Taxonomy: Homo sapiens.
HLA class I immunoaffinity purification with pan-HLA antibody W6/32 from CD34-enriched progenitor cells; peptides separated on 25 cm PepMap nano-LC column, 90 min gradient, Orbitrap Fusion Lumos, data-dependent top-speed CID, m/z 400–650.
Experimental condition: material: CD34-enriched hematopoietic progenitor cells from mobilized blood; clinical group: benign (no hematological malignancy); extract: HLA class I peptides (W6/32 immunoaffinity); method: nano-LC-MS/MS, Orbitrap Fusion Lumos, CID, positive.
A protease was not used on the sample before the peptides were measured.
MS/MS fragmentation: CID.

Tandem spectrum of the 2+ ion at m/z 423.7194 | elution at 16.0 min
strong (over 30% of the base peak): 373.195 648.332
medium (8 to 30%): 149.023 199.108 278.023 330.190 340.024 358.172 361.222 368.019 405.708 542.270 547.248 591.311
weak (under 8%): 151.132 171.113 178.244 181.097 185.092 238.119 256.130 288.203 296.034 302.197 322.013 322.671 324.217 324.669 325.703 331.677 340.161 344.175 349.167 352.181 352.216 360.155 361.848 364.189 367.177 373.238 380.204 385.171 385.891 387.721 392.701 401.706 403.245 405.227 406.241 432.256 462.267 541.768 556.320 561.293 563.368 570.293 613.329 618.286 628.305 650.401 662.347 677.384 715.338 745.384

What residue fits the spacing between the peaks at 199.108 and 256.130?
With a residue mass of 57.021, glycine (G) matches the gap of 57.022.

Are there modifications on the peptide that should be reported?
The answer is no.

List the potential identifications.
TPGERSSL, very high

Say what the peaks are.
mz,ion
373.195,y7^2+
648.332,y6
199.108,b2
591.311,y5
358.172,b7^2+
171.113,a2
745.384,y7
462.267,y4
349.167,b7-H2O^2+
715.338,b7
238.119,b3-H2O
628.305,b6
324.669,y6^2+
364.189,y7-H2O^2+
385.171,b4
256.130,b3
181.097,b2-H2O

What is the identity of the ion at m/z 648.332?
The annotation at m/z 648.332 is y6, which stands for the last 6 residues (GERSSL), charge 1+.

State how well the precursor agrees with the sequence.
Calculated m/z 423.7194 implies an error of -0.1 ppm.

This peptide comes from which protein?
Hematopoietic cell signal transducer (HCST, Q9UBK5), residues 21 to 28.

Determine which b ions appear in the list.
b2, b3, b4, b6 and b7.